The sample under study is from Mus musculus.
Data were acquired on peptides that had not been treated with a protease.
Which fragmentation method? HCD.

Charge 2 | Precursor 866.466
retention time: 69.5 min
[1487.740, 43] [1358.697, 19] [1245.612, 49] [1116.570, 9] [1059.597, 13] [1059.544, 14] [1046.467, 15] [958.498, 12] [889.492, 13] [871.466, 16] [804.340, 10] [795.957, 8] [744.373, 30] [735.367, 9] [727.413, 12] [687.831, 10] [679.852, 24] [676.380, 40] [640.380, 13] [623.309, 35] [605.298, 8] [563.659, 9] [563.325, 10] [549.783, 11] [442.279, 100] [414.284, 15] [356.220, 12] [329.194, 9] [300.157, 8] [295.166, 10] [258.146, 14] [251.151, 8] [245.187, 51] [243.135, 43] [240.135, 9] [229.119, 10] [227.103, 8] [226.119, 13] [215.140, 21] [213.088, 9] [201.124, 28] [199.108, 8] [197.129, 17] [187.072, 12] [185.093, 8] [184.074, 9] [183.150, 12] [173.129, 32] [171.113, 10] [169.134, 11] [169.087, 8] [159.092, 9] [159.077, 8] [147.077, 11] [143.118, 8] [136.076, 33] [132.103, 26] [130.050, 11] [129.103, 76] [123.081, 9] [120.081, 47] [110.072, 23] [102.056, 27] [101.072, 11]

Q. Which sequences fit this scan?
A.
- RTALPTSGSSTGELELL - very strong

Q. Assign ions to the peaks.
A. 102.06 is immonium E, 132.10 is y1, 159.08 is internal TG, 171.11 is internal PT-CO, 187.07 is internal GE, 199.11 is internal PT, 215.14 is internal EL-CO, 243.14 is internal EL, 245.19 is y2, 300.16 is internal GEL, 329.19 is b3, 356.22 is y3-H2O, 414.28 is a4, 442.28 is b4, 549.78 is b12-H2O 2+, 623.31 is b13 2+, 640.38 is b6, 679.85 is b14 2+, 727.41 is b7, 735.37 is b15-H2O 2+, 744.37 is b15 2+, 871.47 is b9, 958.50 is b10, 1059.54 is b11, 1116.57 is b12, 1245.61 is b13, 1358.70 is b14, 1487.74 is b15

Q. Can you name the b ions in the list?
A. b3, b4, b6, b7, b9, b10, b11, b12, b13, b14 and b15.

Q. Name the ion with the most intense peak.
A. Ion b4 is the peak at m/z 442.279: the first 4 residues (RTAL), charge 1+.